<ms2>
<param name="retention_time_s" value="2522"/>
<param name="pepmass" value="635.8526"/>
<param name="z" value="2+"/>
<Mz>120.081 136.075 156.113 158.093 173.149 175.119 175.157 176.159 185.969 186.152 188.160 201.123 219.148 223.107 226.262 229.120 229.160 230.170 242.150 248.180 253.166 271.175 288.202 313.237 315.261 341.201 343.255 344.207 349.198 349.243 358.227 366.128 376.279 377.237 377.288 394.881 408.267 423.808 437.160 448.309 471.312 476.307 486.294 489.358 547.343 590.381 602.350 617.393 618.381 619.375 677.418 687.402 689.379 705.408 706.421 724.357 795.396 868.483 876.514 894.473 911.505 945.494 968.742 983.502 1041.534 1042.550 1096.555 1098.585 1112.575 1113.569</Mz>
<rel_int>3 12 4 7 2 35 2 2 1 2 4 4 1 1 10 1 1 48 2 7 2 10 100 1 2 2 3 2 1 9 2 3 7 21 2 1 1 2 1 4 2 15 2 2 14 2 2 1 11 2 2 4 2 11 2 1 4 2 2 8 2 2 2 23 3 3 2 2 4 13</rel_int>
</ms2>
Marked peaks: 175.119 y1, 288.202 y2, 724.357 y6, 795.396 y7, 894.473 y8, 377.237 b1, 476.307 b2, 547.343 b3, 618.381 b4, 705.408 b5, 868.483 b6, 983.502 b7, 158.093 y1-17, 271.175 y2-17, 687.402 b5-18, 349.243 a1, 448.309 a2, 590.381 a4, 677.418 a5, 201.123 int DI-28, 229.120 int DI, 242.150 int VAA, 366.128 int SYD, 120.081 imm(F), 136.075 imm(Y), 230.170 cleaved tag
Proposed sequence: (tmt)-FVAASYDIR
Confidence: firm, 99%
Modified residues: a TMT 6/10/11-plex tag on the N-terminus; Chemical formula: C56[13C]4H92N13[15N]O16; Calculated mass: 1269.6920 Da; Share of listed intensity explained: 75%; Cleavages seen: 8 of 8; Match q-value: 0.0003

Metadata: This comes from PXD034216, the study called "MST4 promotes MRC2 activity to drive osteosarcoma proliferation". The sample is from Homo sapiens. Sample conditions: strain: SaOS-2; material: osteosarcoma cells; tmt mix: MST4 overexpression and empty vector control, three replicates each. Digestion of the proteins employed trypsin. Fragment spectra were generated by HCD and measured on Orbitrap Fusion.